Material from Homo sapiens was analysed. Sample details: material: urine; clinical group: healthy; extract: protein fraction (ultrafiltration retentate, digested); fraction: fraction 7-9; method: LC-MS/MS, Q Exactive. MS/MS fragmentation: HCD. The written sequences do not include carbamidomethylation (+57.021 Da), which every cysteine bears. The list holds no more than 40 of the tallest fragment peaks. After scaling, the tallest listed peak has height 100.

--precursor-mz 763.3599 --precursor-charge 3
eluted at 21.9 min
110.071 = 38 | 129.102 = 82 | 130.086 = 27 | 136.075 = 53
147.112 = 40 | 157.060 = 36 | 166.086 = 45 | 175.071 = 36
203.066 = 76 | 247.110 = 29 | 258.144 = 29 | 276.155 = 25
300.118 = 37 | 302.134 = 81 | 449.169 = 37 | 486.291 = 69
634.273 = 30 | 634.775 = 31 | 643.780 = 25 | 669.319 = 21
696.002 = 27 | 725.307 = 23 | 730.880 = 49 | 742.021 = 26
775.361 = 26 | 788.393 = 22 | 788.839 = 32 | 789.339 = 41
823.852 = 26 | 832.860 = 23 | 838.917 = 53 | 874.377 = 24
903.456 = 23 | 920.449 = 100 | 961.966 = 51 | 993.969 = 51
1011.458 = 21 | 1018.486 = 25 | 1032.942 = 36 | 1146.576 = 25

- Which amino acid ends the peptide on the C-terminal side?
  Lysine, K.

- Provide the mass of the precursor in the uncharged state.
  It comes to 2287.058 Da, via (m/z − 1.00728) × 3.

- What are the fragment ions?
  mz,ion
147.112,y1 +K
276.155,y2 +E
486.291,y4 +PL
775.361,y6 +CE
903.456,y7 +K
1018.486,y8 +D
1146.576,y9 +K
730.880,y11(2+) +WK
788.393,y12(2+) +D
838.917,y13(2+) +T
920.449,y14(2+) +Y
993.969,y15(2+) +M(ox)
696.002,y16(3+) +V
203.066,b2 +SD
302.134,b3 +V
449.169,b4 +M(ox)
129.102,y1-18
130.086,y1-17
258.144,y2-18
961.966,y15-64(2+)
175.071,a2
742.021,p-64(3+)
247.110,internal VM(ox)
136.075,Imm-Y

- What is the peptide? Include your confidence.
  SDVM(ox)YTDWKKDKCEPLEK
Confidence: 0.99
Could also be: nothing close